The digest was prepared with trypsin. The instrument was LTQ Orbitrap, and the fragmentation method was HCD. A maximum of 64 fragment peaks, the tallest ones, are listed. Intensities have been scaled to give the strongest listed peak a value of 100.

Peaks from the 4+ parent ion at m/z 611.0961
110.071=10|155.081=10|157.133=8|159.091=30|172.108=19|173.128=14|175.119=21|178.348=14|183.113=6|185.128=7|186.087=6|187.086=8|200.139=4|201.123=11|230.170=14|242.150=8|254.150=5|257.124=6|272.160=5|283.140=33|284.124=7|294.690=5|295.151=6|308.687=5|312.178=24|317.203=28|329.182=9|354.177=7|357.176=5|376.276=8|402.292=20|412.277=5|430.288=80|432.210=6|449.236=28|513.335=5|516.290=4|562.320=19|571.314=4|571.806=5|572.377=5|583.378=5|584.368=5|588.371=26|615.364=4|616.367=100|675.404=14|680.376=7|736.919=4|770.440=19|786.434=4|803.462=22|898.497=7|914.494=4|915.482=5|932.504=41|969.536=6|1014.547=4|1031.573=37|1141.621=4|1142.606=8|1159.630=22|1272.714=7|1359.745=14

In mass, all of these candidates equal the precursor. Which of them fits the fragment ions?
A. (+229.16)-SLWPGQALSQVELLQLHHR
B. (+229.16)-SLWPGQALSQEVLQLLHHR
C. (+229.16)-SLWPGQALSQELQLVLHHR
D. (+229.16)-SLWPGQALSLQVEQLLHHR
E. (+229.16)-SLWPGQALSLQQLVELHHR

D, sequence (+229.16)-SLWPGQALSLQVEQLLHHR. Matching b and y ions: 15 for A, 16 for B, 14 for C, 20 for D and 17 for E.

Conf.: 99%
Assignments: H immonium 110.07, internal PG 155.08, internal AL-CO 157.13, W immonium 159.09, internal LS-CO 173.13, y1+ 175.12, internal LS-H2O 183.11, internal AL 185.13, internal GQ 186.09, internal LS 201.12, whole tag 230.17, internal LQ 242.15, internal ALS-H2O 254.15, internal GQA 257.12, internal ALS 272.16, internal PGQ 283.14, y2-NH3+ 295.15, y2+ 312.18, b1+ 317.20, internal SLQ 329.18, internal PGQA 354.18, internal QVE 357.18, a2+ 402.29, b2-H2O+ 412.28, b2+ 430.29, y3-NH3+ 432.21, y3+ 449.24, y8++ 516.29, y4+ 562.32, y9-H2O++ 571.31, y9-NH3++ 571.81, a3+ 588.37, b3+ 616.37, y5+ 675.40, y11++ 680.38, y12++ 736.92, b5+ 770.44, y6-NH3+ 786.43, y6+ 803.46, b6+ 898.50, y7-H2O+ 914.49, y7-NH3+ 915.48, y7+ 932.50, b7+ 969.54, y8-NH3+ 1014.55, y8+ 1031.57, y9-H2O+ 1141.62, y9-NH3+ 1142.61, y9+ 1159.63, y10+ 1272.71, y11+ 1359.75